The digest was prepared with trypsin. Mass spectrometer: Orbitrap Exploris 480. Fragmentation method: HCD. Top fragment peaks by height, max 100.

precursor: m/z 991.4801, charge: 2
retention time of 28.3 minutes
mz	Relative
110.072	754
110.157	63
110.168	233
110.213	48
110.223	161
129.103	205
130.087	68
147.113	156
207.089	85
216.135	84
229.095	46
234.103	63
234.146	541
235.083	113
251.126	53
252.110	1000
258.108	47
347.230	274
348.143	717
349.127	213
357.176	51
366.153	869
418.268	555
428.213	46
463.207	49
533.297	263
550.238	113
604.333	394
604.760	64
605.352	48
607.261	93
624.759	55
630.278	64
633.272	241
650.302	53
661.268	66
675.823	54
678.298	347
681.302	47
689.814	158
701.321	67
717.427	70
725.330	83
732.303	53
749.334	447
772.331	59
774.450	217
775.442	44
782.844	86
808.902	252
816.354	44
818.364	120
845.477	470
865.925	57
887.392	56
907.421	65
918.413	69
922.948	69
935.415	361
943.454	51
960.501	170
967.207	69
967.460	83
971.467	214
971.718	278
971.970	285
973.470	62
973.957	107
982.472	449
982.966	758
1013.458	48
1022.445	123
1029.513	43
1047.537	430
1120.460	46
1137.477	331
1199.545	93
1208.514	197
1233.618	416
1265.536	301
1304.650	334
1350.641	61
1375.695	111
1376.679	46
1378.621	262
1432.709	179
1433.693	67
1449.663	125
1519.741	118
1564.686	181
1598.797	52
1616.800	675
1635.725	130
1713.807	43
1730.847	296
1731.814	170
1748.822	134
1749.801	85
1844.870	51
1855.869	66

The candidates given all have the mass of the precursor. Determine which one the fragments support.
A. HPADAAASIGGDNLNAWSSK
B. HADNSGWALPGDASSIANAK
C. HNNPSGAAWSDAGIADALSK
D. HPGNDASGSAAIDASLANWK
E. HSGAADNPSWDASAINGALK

The answer is C, HNNPSGAAWSDAGIADALSK.

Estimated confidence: firm
Matched peaks: 110.072 is imm H; 129.103 is y1-H2O+; 130.087 is y1-NH3+; 147.113 is y1+; 216.135 is y2-H2O+; 229.095 is internal NN; 234.103 is b2-H2O+; 234.146 is y2+; 235.083 is b2-NH3+; 252.110 is b2+; 258.108 is internal ADA; 347.230 is y3+; 348.143 is b3-H2O+; 349.127 is b3-NH3+; 357.176 is internal DAGI; 366.153 is b3+; 418.268 is y4+; 463.207 is b4+; 533.297 is y5+; 550.238 is b5+; 604.333 is y6+; 604.760 is b12++; 607.261 is b6+; 624.759 is b13-NH3++; 633.272 is b13++; 650.302 is a7+; 661.268 is b7-NH3+; 678.298 is b7+; 681.302 is b14-NH3++; 689.814 is b14++; 725.330 is b15++; 732.303 is b8-NH3+; 749.334 is b8+; 782.844 is b16++; 808.902 is y17++; 818.364 is b17++; 845.477 is y9+; 865.925 is y18++; 907.421 is a9+; 922.948 is y19++; 935.415 is b9+; 960.501 is y10+; 982.472 is p-H2O++; 982.966 is p-NH3++; 1022.445 is b10+; 1047.537 is y11+; 1137.477 is b11+; 1208.514 is b12+; 1233.618 is y12+; 1265.536 is b13+; 1304.650 is y13+; 1375.695 is y14+; 1378.621 is b14+; 1432.709 is y15+; 1449.663 is b15+; 1519.741 is y16+; 1564.686 is b16+; 1598.797 is y17-H2O+; 1616.800 is y17+; 1635.725 is b17+; 1713.807 is y18-NH3+; 1730.847 is y18+; 1748.822 is b18+; 1844.870 is y19+